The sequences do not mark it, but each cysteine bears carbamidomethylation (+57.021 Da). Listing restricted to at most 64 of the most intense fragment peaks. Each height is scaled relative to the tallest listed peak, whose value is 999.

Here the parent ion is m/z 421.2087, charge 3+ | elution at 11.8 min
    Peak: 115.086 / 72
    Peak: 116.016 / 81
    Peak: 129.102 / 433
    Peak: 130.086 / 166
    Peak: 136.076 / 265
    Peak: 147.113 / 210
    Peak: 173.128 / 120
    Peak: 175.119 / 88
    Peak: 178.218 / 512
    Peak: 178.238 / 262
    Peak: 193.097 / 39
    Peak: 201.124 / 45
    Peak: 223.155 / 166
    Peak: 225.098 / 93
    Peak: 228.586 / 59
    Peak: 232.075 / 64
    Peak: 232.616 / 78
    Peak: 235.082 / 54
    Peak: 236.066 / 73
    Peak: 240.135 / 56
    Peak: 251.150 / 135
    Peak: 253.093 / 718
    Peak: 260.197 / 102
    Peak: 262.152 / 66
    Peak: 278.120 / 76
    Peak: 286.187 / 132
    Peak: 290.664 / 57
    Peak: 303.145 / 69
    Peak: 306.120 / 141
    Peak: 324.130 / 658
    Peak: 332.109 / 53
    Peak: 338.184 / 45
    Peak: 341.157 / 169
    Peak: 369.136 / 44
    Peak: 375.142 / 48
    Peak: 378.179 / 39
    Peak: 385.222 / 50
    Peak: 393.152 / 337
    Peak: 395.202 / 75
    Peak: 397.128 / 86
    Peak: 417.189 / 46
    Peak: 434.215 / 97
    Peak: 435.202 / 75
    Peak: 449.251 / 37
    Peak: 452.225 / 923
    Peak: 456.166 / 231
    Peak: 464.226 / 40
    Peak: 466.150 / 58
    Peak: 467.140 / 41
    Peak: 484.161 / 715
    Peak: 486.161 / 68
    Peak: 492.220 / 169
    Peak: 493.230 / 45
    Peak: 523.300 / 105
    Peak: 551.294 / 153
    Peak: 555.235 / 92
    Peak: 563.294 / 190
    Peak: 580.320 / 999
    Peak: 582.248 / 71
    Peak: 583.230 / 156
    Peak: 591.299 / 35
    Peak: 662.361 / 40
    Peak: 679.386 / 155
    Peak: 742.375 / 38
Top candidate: unassigned

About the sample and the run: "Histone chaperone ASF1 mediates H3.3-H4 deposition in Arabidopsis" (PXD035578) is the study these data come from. The sample analysed here came from Arabidopsis thaliana. Sample conditions: strain: Col-0; method: IP-MS, 140 min gradient, Orbitrap. The proteins underwent trypsin digestion. Dissociation method: HCD.